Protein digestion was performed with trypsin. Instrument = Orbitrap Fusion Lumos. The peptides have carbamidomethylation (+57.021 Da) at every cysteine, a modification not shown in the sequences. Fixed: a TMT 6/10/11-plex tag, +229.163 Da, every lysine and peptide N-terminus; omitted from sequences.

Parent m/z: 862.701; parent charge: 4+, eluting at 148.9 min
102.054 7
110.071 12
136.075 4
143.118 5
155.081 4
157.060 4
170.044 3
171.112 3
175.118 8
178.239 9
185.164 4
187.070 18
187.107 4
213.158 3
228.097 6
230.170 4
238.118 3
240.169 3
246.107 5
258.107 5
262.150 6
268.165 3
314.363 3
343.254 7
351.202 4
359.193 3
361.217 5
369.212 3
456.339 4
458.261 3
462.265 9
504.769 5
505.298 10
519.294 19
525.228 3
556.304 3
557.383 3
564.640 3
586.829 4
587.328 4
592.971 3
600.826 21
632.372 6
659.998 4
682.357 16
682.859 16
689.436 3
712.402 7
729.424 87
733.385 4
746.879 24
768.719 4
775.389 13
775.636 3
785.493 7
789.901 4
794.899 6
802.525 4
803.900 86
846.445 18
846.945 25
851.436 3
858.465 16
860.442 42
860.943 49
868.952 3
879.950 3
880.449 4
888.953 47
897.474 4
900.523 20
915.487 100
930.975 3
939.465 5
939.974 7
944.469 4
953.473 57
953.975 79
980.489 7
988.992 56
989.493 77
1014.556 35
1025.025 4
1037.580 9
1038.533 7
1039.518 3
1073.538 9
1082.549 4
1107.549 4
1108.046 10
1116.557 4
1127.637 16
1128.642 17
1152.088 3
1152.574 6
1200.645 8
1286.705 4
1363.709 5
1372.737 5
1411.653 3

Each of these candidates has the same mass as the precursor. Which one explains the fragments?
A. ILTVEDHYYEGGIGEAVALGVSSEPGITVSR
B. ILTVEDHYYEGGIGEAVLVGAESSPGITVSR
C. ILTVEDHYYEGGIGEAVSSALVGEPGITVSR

Candidate C: ILTVEDHYYEGGIGEAVSSALVGEPGITVSR. Matching the b and y ions to the spectrum gives 27 for A, 26 for B and 30 for C.

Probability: 99%
Fragment assignments: 102.054 = immonium E | 110.071 = immonium H | 136.075 = immonium Y | 143.118 = internal GI-CO | 155.081 = internal PG | 171.112 = internal GI | 175.118 = y1+ | 185.164 = internal LV-CO | 187.070 = internal EG | 187.107 = internal VS | 213.158 = internal LV | 228.097 = internal SSA-H2O | 230.170 = tag ion | 246.107 = internal SSA | 258.107 = internal GEA | 262.150 = y2+ | 268.165 = internal PGI | 343.254 = b1+ | 359.193 = internal SSAL | 361.217 = y3+ | 369.212 = internal PGIT | 456.339 = b2+ | 462.265 = y4+ | 519.294 = b7++ | 557.383 = b3+ | 600.826 = b8++ | 632.372 = y6+ | 682.357 = b9++ | 682.859 = b9++ 13C | 712.402 = y7-NH3+ | 729.424 = y7+ | 746.879 = b10++ | 775.389 = b11++ | 785.493 = b5+ | 794.899 = b12-H2O++ | 803.900 = b12++ | 851.436 = b13-H2O++ | 858.465 = y8+ | 860.442 = b13++ | 860.943 = b13++ 13C | 879.950 = b14-H2O++ | 880.449 = b14-H2O++ 13C | 888.953 = b14++ | 897.474 = y9-H2O+ | 900.523 = b6+ | 915.487 = y9+ | 944.469 = b15-H2O++ | 953.473 = b15++ | 953.975 = b15++ 13C | 988.992 = b16++ | 989.493 = b16++ 13C | 1014.556 = y10+ | 1037.580 = b7+ | 1038.533 = b17++ | 1116.557 = b19-H2O++ | 1127.637 = y11+ | 1128.642 = y11+ 13C | 1200.645 = b8+ | 1363.709 = b9+ | 1372.737 = y14+